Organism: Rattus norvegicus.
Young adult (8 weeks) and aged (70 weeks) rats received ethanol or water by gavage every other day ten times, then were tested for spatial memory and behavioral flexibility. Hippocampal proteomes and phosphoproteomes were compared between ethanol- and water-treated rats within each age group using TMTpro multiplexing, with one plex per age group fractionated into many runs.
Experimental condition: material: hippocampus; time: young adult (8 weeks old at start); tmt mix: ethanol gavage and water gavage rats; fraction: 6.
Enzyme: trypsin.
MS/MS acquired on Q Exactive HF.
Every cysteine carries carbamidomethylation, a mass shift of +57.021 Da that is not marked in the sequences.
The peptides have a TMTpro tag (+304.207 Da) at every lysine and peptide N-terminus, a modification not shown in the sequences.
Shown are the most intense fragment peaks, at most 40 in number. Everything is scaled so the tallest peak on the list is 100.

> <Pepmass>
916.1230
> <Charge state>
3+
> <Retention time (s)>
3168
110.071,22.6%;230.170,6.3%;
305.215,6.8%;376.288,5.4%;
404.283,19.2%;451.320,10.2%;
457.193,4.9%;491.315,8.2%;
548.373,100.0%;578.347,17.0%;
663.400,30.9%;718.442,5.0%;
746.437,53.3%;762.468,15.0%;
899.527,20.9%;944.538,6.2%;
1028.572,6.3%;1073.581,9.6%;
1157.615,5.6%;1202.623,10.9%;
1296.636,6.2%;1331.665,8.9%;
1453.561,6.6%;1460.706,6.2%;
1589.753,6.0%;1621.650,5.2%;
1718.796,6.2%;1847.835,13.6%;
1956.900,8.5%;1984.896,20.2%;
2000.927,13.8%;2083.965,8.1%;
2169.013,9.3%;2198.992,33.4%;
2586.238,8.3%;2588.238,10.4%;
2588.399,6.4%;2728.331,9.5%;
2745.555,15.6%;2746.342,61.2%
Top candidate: VSSPAPTEEEEEEEHVDPK
Est. probability: 0.99
Monoisotopic mass: 2745.3478 Da
Explained intensity: 88%
Bonds covered: 16 of 18
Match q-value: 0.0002
Organism: Rattus norvegicus
Matched peaks:
y2 548.37
prec 2746.34
b5 746.44
b17 2198.99
y3 663.40
imm(H) 110.07
y5 899.53
b15 1984.90
b1 404.28
b3 578.35
y4 762.47
y14 2000.93
b14 1847.84
b9 1202.62
y1 451.32
b8 1073.58
y16 2169.01
b10 1331.67
a15 1956.90
b2 491.32
b16 2083.97
intact tag 305.22
y6 1028.57
b11 1460.71
b7 944.54
b13 1718.80
b12 1589.75
y7 1157.62
a1 376.29
a5 718.44
int. PTEE 457.19